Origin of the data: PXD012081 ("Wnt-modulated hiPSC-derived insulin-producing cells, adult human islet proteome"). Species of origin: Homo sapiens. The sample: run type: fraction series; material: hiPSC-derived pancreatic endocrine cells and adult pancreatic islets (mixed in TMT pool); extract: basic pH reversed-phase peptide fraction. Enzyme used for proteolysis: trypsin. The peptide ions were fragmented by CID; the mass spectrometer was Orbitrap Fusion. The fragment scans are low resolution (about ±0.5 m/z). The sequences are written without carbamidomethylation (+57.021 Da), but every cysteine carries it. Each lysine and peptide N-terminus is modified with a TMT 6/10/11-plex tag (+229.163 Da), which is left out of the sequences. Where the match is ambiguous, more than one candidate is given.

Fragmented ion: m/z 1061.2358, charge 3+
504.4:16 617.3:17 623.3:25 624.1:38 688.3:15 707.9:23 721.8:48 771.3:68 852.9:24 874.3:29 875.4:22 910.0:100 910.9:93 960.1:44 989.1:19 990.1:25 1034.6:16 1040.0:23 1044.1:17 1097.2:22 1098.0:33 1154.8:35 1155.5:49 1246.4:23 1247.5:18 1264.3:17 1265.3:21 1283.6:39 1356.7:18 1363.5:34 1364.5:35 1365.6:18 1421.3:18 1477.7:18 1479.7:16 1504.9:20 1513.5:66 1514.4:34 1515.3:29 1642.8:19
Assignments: {"y2": 504.4, "y3": 617.3, "b7^2+": 623.3, "b4": 688.3, "b9^2+": 721.8, "b10^2+": 771.3, "b11^2+": 852.9, "b12^2+": 910.0, "b14^2+": 1040.0, "b15^2+": 1097.2, "b16^2+": 1154.8, "y8-H2O": 1246.4, "y8-H2O M+1": 1247.5, "b18^2+": 1283.6, "y9": 1363.5, "y9 M+1": 1364.5}
What it could be: {"IESELSKPVVYDVCDDQEIQK": "confident, 99%"}
Mods: only the fixed ones; Mass error: +0.7 ppm; Matched intensity: 44%; Bonds covered: 11 of 20; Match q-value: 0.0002; Species: Homo sapiens